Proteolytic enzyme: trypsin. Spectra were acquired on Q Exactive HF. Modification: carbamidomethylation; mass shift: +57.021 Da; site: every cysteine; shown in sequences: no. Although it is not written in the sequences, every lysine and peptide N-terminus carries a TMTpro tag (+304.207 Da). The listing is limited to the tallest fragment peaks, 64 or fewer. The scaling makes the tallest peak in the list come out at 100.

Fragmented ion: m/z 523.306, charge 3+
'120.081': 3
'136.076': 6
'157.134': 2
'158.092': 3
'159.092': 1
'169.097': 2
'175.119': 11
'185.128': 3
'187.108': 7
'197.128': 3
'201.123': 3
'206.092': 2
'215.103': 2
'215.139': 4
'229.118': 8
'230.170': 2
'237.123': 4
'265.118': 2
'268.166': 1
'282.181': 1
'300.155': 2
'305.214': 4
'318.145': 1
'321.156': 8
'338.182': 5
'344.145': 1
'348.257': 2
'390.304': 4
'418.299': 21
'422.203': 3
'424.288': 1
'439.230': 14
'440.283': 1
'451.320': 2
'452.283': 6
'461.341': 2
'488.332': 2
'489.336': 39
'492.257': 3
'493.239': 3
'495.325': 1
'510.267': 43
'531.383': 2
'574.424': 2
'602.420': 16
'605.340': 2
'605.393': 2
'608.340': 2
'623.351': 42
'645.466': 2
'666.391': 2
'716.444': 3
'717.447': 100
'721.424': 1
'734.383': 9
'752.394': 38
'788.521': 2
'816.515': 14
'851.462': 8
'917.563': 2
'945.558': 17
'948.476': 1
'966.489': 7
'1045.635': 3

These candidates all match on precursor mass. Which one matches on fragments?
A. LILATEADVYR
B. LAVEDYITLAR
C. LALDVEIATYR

C fits best. Matched b and y ions: 4 for A, 5 for B and 14 for C.

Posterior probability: 99%
Peaks accounted for:
mz,ion
136.076,immonium Y
157.134,AL-CO internal
158.092,y1-NH3
175.119,y1
185.128,AL internal
187.108,DV-CO internal
201.123,LD-CO internal
215.103,DV internal
229.118,LD internal
237.123,TY-CO internal
265.118,TY internal
300.155,ALD internal
305.214,intact tag
321.156,y2-NH3
338.182,y2
344.145,DVE internal
390.304,a1
418.299,b1
422.203,y3-NH3
439.230,y3
461.341,a2
489.336,b2
492.257,y4-H2O
493.239,y4-NH3
510.267,y4
574.424,a3
602.420,b3
605.340,y5-H2O
623.351,y5
717.447,b4
734.383,y6-H2O
752.394,y6
788.521,a5
816.515,b5
851.462,y7
917.563,a6
945.558,b6
948.476,y8-H2O
966.489,y8